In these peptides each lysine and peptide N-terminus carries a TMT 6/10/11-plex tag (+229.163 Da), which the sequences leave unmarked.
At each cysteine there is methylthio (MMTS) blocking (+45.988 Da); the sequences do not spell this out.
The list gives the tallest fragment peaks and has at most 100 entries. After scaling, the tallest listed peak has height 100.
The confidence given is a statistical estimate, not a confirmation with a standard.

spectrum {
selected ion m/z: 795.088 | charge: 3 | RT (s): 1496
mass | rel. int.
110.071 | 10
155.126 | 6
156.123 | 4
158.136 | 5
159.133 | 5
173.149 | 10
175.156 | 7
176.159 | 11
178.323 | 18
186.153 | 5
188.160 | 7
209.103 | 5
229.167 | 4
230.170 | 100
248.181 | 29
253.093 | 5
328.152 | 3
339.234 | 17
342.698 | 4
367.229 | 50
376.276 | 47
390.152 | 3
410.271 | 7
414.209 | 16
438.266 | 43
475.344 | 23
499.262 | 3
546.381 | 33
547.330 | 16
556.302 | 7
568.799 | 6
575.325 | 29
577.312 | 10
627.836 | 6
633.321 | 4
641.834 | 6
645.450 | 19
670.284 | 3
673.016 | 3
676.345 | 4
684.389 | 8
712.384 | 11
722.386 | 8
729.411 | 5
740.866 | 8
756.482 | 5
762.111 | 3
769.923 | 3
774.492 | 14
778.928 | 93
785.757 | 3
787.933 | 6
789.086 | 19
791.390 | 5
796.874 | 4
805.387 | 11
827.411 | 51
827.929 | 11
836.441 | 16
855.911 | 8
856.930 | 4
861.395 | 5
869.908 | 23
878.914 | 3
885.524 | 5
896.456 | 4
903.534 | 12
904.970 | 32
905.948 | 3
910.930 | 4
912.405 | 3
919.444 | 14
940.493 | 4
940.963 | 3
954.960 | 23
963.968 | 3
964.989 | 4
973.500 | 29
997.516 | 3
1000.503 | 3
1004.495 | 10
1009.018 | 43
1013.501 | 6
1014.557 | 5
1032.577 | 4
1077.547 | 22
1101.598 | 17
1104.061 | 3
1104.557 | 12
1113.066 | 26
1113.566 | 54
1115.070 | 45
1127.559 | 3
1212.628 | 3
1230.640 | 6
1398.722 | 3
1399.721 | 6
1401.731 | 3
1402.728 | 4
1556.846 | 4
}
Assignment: HAHHDLGRES[Dehydrated]EEEVAVK
P(correct): 90%
Modifications: dehydration on S10 | Formula: C97[13C]8H165N29[15N]2O32 | Intensity explained: 72% | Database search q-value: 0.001 | From protein: Histidine rich calcium binding protein (Hrc, G5E8J6) | Protein positions: 412-428 | Observed mass: 2382.242 Da
Peak identities: 110.071 = imm H | 209.103 = internal-AH | 230.170 = whole tag | 253.093 = internal-HD | 339.234 = a1 | 367.229 = b1 | 376.276 = y1 | 390.152 = internal-HHD | 410.271 = a2 | 414.209 = b5 2+ | 438.266 = b2 | 475.344 = y2 | 499.262 = b7 2+ | 546.381 = y3 | 547.330 = a3 | 568.799 = b8-NH3 2+ | 575.325 = b3 | 577.312 = b8 2+ | 633.321 = b9-NH3 2+ | 641.834 = b9 2+ | 645.450 = y4 | 673.016 = y16 3+ | 676.345 = b10 2+ | 684.389 = a4 | 712.384 = b4 | 722.386 = y11 2+ | 740.866 = b11 2+ | 756.482 = y5-H2O | 769.923 = y12-H2O 2+ | 774.492 = y5 | 778.928 = y12 2+ | 789.086 = precursor-H2O 3+ | 796.874 = b12-NH3 2+ | 805.387 = b12 2+ | 827.411 = b5 | 827.929 = y13-NH3 2+ | 836.441 = y13 2+ | 861.395 = b13-NH3 2+ | 869.908 = b13 2+ | 885.524 = y6-H2O | 896.456 = y14-NH3 2+ | 903.534 = y6 | 904.970 = y14 2+ | 910.930 = b14-NH3 2+ | 919.444 = b14 2+ | 940.493 = b6 | 954.960 = b15 2+ | 964.989 = y15-NH3 2+ | 973.500 = y15 2+ | 997.516 = b7 | 1000.503 = y16-NH3 2+ | 1004.495 = b16 2+ | 1009.018 = y16 2+ | 1032.577 = y7 | 1101.598 = y8 | 1212.628 = y9-H2O | 1230.640 = y9 | 1556.846 = y12

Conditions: The sample originates from Mus musculus. Sample conditions: strain: C57BL/6J; material: quadriceps muscle; extract: TiO2 phosphopeptide enrichment (acetyl-lysine flow-through); sex: male; mixed groups: young, aged, aged + Corylin, pooled reference. Digested with trypsin. Instrument: Orbitrap Fusion Lumos.